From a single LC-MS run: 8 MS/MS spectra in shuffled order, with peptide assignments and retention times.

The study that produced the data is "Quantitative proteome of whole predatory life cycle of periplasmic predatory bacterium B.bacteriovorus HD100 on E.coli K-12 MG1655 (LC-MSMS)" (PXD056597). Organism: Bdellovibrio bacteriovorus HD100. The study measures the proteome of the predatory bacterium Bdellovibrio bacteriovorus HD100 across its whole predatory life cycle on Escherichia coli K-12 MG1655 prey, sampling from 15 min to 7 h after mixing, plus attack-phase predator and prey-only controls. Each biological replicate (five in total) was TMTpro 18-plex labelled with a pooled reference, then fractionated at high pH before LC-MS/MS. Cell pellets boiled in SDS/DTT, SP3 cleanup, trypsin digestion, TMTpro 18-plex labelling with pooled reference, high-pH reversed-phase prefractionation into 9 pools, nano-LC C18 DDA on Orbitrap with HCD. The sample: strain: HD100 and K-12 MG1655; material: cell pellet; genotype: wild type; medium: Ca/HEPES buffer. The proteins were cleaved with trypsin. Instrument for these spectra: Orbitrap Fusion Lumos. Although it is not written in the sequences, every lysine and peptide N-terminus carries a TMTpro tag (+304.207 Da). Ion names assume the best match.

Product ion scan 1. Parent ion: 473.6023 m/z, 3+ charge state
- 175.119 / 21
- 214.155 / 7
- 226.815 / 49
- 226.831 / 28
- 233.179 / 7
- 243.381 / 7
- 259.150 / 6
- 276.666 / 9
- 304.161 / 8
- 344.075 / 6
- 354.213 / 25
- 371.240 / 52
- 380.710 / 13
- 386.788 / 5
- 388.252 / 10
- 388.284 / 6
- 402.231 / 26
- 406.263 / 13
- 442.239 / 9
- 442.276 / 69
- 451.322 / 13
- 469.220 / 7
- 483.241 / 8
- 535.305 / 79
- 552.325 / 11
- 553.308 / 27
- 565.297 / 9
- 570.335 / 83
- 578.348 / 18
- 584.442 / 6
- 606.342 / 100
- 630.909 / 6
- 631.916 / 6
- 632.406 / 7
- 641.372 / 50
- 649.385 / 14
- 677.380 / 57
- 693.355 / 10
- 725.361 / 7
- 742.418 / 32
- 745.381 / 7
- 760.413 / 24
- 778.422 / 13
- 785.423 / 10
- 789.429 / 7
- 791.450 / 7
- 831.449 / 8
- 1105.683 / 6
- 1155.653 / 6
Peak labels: [(175.119, "y(1)"), (371.240, "y(3)"), (442.276, "y(4)"), (570.335, "y(5)"), (641.372, "y(6)"), (742.418, "y(7)"), (406.263, "b(1)"), (535.305, "b(2)"), (606.342, "b(3)"), (677.380, "b(4)"), (778.422, "b(5)"), (354.213, "y(3)-NH3"), (553.308, "y(5)-NH3"), (760.413, "b(5)-H2O"), (831.449, "b(6)-H2O"), (578.348, "a(3)"), (649.385, "a(4)")]
Likeliest peptide: TEAATAQAPVR
Confidence: 99%
RT (min): 35.8

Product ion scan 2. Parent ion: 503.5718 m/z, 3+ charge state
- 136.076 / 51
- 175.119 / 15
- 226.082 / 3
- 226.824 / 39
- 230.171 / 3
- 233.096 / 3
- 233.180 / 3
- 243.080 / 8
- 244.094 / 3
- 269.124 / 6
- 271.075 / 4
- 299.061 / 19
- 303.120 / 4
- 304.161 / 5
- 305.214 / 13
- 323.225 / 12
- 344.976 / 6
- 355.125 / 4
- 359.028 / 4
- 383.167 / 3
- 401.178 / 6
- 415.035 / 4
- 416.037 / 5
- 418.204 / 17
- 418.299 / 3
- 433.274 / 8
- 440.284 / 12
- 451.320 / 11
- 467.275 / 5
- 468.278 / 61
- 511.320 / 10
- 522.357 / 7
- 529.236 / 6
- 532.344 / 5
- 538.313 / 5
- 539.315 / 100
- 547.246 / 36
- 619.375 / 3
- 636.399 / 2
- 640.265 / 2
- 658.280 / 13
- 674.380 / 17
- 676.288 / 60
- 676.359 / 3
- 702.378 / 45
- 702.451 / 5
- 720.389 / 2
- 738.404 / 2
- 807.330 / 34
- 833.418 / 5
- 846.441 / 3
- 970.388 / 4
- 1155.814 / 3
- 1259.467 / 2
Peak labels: [(175.119, "y(1)"), (304.161, "y(2)"), (418.204, "y(3)"), (547.246, "y(4)"), (676.288, "y(5)"), (807.330, "y(6)"), (970.388, "y(7)"), (468.278, "b(1)"), (539.315, "b(2)"), (702.378, "b(3)"), (833.418, "b(4)"), (401.178, "y(3)-NH3"), (529.236, "y(4)-H2O"), (658.280, "y(5)-H2O"), (440.284, "a(1)"), (511.320, "a(2)"), (674.380, "a(3)"), (226.082, "EN-H2O internal"), (244.094, "EN internal"), (136.076, "Y immonium"), (305.214, "intact tag")]
Likeliest peptide: YAYMEENER
Confidence: 99%
RT (min): 47.5

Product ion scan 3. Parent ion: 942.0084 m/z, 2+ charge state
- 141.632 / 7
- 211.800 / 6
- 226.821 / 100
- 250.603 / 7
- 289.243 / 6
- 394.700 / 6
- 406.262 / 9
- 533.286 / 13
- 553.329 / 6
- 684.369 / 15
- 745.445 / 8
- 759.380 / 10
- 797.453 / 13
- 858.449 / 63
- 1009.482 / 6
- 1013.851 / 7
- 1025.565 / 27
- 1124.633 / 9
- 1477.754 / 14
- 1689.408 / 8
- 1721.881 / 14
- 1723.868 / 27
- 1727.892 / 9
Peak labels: [(533.286, "y(4)"), (759.380, "y(6)"), (858.449, "y(7)"), (1477.754, "y(12)"), (406.262, "b(1)"), (553.329, "b(2)"), (684.369, "b(3)"), (797.453, "b(4)"), (1025.565, "b(6)"), (1124.633, "b(7)")]
Likeliest peptide: TFMILDVPELMNR
Confidence: 99%
RT (min): 91.7

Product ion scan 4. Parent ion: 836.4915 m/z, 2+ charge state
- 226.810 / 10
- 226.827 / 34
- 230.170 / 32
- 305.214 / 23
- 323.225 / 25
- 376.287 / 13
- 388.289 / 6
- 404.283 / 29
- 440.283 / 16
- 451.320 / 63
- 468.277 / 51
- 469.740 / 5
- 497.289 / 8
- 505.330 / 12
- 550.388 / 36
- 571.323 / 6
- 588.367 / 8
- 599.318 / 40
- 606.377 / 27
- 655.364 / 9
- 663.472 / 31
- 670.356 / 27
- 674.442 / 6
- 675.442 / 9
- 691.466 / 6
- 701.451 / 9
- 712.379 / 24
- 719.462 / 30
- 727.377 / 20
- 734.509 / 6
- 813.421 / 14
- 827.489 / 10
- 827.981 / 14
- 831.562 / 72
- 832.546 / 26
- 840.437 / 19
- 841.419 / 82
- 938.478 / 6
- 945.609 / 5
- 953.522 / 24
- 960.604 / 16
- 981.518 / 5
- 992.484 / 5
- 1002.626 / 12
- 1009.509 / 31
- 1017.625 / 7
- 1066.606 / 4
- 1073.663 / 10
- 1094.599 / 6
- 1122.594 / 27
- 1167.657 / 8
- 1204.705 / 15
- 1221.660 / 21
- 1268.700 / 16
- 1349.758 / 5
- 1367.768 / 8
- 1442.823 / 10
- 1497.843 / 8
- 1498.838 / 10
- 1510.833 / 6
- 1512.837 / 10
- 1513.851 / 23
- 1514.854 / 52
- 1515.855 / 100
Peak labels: [(451.320, "y(1)"), (550.388, "y(2)"), (663.472, "y(3)"), (734.509, "y(4)"), (831.562, "y(5)"), (945.609, "y(6)"), (1002.626, "y(7)"), (1073.663, "y(8)"), (1204.705, "y(9)"), (468.277, "b(1)"), (599.318, "b(2)"), (670.356, "b(3)"), (727.377, "b(4)"), (841.419, "b(5)"), (938.478, "b(6)"), (1009.509, "b(7)"), (1122.594, "b(8)"), (1221.660, "b(9)"), (992.484, "b(7)-NH3"), (440.283, "a(1)"), (571.323, "a(2)"), (813.421, "a(5)"), (981.518, "a(7)"), (1094.599, "a(8)"), (827.489, "parent-H2O++"), (827.981, "parent-NH3++"), (305.214, "intact tag")]
Likeliest peptide: YMAGNPALVK
Confidence: 99%
RT (min): 64.1

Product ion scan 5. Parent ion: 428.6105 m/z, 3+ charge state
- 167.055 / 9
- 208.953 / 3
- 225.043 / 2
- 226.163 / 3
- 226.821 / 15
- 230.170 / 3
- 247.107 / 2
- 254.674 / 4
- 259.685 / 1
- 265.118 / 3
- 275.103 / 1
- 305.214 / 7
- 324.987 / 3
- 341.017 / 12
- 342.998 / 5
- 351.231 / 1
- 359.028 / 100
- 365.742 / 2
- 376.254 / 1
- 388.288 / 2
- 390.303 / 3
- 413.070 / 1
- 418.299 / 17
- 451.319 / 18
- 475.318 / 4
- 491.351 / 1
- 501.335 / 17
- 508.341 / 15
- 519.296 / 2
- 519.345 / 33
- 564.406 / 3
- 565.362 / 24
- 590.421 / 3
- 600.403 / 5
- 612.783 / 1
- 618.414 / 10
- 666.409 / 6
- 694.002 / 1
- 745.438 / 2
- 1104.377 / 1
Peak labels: [(451.319, "y(1)"), (226.163, "y(1)++"), (508.341, "y(2)"), (254.674, "y(2)++"), (565.362, "y(3)"), (666.409, "y(4)"), (418.299, "b(1)"), (519.345, "b(2)"), (618.414, "b(3)"), (501.335, "b(2)-H2O"), (600.403, "b(3)-H2O"), (390.303, "a(1)"), (491.351, "a(2)"), (590.421, "a(3)"), (305.214, "intact tag")]
Likeliest peptide: LTVTGGK
Confidence: 99%
RT (min): 53.5

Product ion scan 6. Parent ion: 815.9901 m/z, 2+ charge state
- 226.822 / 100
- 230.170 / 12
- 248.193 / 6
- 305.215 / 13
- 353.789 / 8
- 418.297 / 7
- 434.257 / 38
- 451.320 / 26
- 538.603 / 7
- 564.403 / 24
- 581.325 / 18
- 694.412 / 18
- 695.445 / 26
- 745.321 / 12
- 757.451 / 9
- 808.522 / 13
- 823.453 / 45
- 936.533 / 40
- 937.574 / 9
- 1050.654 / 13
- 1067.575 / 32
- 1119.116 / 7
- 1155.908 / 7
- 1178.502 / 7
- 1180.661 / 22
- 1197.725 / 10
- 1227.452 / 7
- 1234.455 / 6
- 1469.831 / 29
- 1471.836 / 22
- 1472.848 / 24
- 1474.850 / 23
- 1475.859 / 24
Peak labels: [(451.320, "y(1)"), (564.403, "y(2)"), (695.445, "y(3)"), (808.522, "y(4)"), (937.574, "y(5)"), (1050.654, "y(6)"), (1197.725, "y(7)"), (434.257, "b(1)"), (581.325, "b(2)"), (694.412, "b(3)"), (823.453, "b(4)"), (936.533, "b(5)"), (1067.575, "b(6)"), (1180.661, "b(7)"), (305.215, "intact tag")]
Likeliest peptide: EFLEIMLK
Confidence: 99%
RT (min): 90.1

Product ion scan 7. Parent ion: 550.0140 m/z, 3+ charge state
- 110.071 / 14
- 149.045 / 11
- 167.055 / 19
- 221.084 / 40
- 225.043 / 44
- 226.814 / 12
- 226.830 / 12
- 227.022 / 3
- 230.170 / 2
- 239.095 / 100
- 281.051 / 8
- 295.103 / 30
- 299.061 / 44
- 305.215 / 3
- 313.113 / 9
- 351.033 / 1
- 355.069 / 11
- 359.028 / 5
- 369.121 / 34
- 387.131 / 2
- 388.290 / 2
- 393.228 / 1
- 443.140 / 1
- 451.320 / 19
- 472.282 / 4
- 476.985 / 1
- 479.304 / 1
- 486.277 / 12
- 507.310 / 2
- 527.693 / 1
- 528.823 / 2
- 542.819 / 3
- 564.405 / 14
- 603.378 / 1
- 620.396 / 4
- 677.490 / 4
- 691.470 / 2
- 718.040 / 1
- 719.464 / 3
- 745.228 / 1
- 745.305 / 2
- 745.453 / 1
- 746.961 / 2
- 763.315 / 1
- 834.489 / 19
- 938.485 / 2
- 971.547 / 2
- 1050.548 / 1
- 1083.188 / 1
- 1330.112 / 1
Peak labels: [(451.320, "y(1)"), (564.405, "y(2)"), (677.490, "y(3)"), (507.310, "b(2)"), (620.396, "b(3)"), (719.464, "b(4)"), (834.489, "b(5)"), (971.547, "b(6)"), (486.277, "b(6)++"), (542.819, "b(7)++"), (691.470, "a(4)"), (110.071, "H immonium"), (305.215, "intact tag")]
Likeliest peptide: TTLVDHLIK
Confidence: 99%
RT (min): 70.5

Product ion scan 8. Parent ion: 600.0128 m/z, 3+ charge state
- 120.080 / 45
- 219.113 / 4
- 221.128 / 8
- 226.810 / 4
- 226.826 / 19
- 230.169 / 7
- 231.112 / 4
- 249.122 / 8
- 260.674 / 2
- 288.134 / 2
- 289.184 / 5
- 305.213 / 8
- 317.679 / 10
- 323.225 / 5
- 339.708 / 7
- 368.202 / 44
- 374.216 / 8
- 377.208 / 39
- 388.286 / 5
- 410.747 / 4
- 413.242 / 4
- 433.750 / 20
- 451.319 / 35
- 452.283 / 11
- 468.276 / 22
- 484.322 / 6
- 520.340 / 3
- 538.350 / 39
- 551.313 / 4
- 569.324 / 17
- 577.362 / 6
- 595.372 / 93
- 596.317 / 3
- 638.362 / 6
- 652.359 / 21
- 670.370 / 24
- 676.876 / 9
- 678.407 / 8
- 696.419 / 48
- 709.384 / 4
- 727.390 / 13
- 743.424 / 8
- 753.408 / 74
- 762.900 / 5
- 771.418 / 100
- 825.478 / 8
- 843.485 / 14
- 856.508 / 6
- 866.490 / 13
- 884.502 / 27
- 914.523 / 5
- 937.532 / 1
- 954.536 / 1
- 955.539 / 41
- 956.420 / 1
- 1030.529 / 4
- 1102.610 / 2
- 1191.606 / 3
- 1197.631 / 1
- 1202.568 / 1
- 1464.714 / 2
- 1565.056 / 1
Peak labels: [(451.319, "y(1)"), (538.350, "y(2)"), (595.372, "y(3)"), (696.419, "y(4)"), (843.485, "y(5)"), (914.523, "y(6)"), (468.276, "b(1)"), (569.324, "b(2)"), (670.370, "b(3)"), (771.418, "b(4)"), (884.502, "b(5)"), (955.539, "b(6)"), (1102.610, "b(7)"), (520.340, "y(2)-H2O"), (260.674, "y(2)-H2O++"), (577.362, "y(3)-H2O"), (289.184, "y(3)-H2O++"), (678.407, "y(4)-H2O"), (339.708, "y(4)-H2O++"), (825.478, "y(5)-H2O"), (413.242, "y(5)-H2O++"), (551.313, "b(2)-H2O"), (652.359, "b(3)-H2O"), (753.408, "b(4)-H2O"), (866.490, "b(5)-H2O"), (937.532, "b(6)-H2O"), (743.424, "a(4)"), (856.508, "a(5)"), (219.113, "AF internal"), (221.128, "FT-CO internal"), (231.112, "FT-H2O internal"), (249.122, "FT internal"), (120.080, "F immonium"), (305.213, "intact tag")]
Likeliest peptide: YTTTIAFTGSK
Confidence: 99%
RT (min): 66.7